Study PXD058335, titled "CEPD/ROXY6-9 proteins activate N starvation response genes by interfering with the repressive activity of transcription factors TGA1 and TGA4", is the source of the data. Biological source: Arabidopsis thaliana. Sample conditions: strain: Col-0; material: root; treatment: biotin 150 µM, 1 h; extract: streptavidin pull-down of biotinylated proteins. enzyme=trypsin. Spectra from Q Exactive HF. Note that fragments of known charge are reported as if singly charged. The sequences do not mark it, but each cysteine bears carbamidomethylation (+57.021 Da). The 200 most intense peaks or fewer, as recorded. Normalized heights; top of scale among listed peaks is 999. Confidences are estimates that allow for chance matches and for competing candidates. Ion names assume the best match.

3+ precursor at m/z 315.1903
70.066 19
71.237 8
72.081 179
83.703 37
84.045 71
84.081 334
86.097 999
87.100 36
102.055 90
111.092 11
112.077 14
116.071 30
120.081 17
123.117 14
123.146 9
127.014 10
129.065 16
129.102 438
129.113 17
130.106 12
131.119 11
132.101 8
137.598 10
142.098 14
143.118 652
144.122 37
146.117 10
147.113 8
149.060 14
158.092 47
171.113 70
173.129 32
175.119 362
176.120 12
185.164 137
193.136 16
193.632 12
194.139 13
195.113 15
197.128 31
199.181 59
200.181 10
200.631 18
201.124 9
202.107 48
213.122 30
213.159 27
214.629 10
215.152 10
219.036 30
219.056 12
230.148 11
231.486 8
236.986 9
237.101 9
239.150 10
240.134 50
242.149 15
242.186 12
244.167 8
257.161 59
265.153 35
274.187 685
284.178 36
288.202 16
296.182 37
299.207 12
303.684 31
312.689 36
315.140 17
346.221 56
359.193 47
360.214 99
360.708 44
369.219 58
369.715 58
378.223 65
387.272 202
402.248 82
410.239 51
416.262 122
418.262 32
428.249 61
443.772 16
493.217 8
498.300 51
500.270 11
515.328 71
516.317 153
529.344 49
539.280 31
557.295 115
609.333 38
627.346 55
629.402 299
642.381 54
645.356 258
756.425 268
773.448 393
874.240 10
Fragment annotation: y1 +R (175.119), y2 +V (274.187), y2^2 (137.598), y3 +L (387.272), y4 +E (516.317), y5 +E (645.356), y6 +K (773.448), y7^2 +L (443.772), y7^3 (296.182), b2 +GL (171.113), b3 +K (299.207), b4 +E (428.249), b4^2 (214.629), b5 +E (557.295), y1-17 (158.092), y2-17 (257.161), y4-18 (498.300), y5-18 (627.346), y6-17 (756.425), y6-18^2 (378.223), b4-18 (410.239), b5-18 (539.280), a2 (143.118), internal-LV-28 (185.164), internal-LV (213.159), internal-LK (242.186), internal-LKEE (500.270), immonium V (72.081), immonium E-18 (84.045), immonium K-17 (84.081), immonium L/I (86.097), immonium E (102.055), immonium R (129.113), immonium L/I+i (87.100), a2+i (144.122), y1+i (176.120)
Possible peptides:
1) GLKEELVR: 99%
PTMs: none
Formula: C41H74N12O13
Calculated monoisotopic mass: 942.5498 Da
Bonds covered: 7 of 7
Measured neutral mass: 942.549 Da
Stretches of unproven order: none